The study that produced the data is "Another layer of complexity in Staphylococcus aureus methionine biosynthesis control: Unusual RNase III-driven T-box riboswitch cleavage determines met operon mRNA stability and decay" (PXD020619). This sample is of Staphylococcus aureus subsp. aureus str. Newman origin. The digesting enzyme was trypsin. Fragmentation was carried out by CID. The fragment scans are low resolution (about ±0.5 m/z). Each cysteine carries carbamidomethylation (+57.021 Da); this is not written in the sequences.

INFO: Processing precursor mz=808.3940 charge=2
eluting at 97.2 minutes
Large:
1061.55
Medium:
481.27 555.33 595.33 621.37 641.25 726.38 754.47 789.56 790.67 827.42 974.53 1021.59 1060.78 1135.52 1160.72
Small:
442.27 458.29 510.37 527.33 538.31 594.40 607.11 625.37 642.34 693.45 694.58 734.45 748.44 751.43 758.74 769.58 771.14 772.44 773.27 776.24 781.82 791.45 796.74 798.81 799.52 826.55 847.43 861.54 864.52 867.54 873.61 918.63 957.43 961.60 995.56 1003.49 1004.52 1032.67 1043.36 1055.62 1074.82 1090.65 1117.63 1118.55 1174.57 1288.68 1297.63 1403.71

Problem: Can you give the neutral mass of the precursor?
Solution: A neutral mass of 1614.773 Da follows from (m/z − 1.00728) × 2.

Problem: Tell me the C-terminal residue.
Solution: Lysine (K).

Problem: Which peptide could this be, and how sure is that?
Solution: VLDNISFTMNPNDK[+8.0142], almost certain

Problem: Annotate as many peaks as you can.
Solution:
- y9, 1061.55
- y8, 974.53
- y7, 827.42
- y4, 481.27
- y5, 595.33
- b10, 1135.52
- b5, 555.33
- y6, 726.38
- b7, 789.56
- b9, 1021.59
- b7-NH3, 772.44
- y12, 1403.71
- a5, 527.33
- b9-H2O, 1003.49
- b5-NH3, 538.31
- y10, 1174.57
- b6-NH3, 625.37
- b8-NH3, 873.61
- b4, 442.27
- b7-NH3 iso1, 773.27
- y11, 1288.68
- p-H2O++, 799.52
- b10-H2O, 1117.63
- y8-NH3, 957.43

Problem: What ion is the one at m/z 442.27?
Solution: The peak at m/z 442.27 is b4: the first 4 residues (VLDN), charge 1+.

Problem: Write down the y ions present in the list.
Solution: y4, y5, y6, y7, y8, y9, y10, y11 and y12.

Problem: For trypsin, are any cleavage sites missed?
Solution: Zero missed sites.